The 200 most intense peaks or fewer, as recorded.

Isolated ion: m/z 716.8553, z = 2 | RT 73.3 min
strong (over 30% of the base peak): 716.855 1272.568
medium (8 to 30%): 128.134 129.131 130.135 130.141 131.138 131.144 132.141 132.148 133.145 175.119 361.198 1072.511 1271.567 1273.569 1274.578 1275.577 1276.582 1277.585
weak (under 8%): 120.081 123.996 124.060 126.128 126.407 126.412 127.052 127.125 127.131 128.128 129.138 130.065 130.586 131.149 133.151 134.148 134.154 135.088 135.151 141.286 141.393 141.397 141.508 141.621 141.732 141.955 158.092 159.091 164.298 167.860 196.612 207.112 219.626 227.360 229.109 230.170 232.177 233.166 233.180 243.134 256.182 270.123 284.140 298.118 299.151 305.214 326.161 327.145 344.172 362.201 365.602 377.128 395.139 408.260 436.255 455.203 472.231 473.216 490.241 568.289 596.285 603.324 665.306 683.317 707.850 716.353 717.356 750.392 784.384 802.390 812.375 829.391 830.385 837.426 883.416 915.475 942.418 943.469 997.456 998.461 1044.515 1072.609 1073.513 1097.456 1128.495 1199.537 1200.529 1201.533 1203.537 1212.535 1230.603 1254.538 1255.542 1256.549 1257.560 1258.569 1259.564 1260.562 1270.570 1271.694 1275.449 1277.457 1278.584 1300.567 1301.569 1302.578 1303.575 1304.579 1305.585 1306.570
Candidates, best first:
1. [TMTpro]-MC[Carbamidomethyl]SFLEWR (99%)
Modifications: a TMTpro tag on the N-terminus and carbamidomethylation on C2; Measured neutral mass: 1431.696 Da; Residues the ladder does not order: none
What each peak is:
imm. F 120.08
reporter ion 126.13
reporter ion 127.13
reporter ion 127.13
reporter ion 128.13
reporter ion 128.13
reporter ion 129.13
reporter ion 129.14
reporter ion 130.14
reporter ion 130.14
reporter ion 131.14
reporter ion 131.14
reporter ion 131.15
reporter ion 132.14
reporter ion 132.15
reporter ion 133.15
reporter ion 133.15
reporter ion 134.15
reporter ion 134.15
reporter ion 135.15
y1-NH3 158.09
imm. W 159.09
y1 175.12
internal LE 243.13
whole tag 305.21
y2-NH3 344.17
y2 361.20
y2+i 362.20
internal C[Carbamidomethyl]SF-H2O 377.13
internal C[Carbamidomethyl]SF 395.14
a1 408.26
b1 436.26
y3-H2O 472.23
y3-NH3 473.22
y3 490.24
a2 568.29
b2 596.29
y4 603.32
b3-H2O 665.31
b3 683.32
precursor-H2O²⁺ 707.85
precursor²⁺ 716.86
precursor²⁺+i 717.36
y5 750.39
a4 802.39
b4-H2O 812.38
b4 830.39
y6 837.43
a5 915.48
b5 943.47
y7 997.46
y7+i 998.46
a6 1044.52
b6 1072.51
b6+i 1073.51

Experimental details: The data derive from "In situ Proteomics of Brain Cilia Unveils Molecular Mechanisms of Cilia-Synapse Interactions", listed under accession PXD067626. Organism(s): Mus musculus. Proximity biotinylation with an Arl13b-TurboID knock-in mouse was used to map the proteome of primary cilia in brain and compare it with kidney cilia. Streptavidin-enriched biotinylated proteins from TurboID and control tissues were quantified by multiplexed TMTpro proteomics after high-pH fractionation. The sample: extract: streptavidin-enriched biotinylated proteins; fraction: fraction 10. Digest: trypsin. Method used for fragmentation: HCD.